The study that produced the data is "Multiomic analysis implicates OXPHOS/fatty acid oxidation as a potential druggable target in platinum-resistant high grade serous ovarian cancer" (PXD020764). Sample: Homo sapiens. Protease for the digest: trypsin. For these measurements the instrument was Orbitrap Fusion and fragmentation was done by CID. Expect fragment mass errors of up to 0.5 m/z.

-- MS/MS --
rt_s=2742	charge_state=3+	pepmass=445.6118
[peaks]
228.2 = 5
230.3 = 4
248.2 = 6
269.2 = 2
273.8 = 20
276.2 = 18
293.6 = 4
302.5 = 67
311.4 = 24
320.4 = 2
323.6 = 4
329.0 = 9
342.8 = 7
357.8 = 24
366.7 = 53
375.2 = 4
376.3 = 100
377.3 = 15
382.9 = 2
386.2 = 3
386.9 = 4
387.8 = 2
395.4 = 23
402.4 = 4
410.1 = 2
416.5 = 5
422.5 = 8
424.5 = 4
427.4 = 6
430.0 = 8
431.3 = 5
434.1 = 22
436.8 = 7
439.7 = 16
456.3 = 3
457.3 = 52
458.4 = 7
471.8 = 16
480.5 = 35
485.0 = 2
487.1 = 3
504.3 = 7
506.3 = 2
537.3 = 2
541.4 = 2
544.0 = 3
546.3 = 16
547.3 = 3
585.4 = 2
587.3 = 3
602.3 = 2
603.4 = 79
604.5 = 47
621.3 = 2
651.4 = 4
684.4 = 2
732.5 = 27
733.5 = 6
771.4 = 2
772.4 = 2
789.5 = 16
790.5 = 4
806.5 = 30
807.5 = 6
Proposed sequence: (+229.16)-VQFQGK(+42.01)K(+229.16), 0.99
Molecular formula: C56[13C]8H105N13[15N]2O15
Calculated mass: 1333.8124 Da
Share of listed intensity explained: 63%
Bonds covered: 4 of 6
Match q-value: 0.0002
Protein match: Lupus La protein (SSB, P05455)
Organism: Homo sapiens
Order taken from the database: V1-Q2, F3-Q4
Peak identities:
ion	m/z
y2^2+	273.8
y3^2+	302.5
b4-18^2+ or y4-17^2+	357.8
b4^2+ or y4^2+	366.7
y1	376.3
y1 iso1	377.3
b5^2+	395.4
b2	457.3
b2 iso1	458.4
b6^2+	480.5
y2	546.3
y2 iso1	547.3
y3-18	585.4
b3-17	587.3
y3	603.4
b4	732.5
b4 iso1	733.5
b5	789.5
b5 iso1	790.5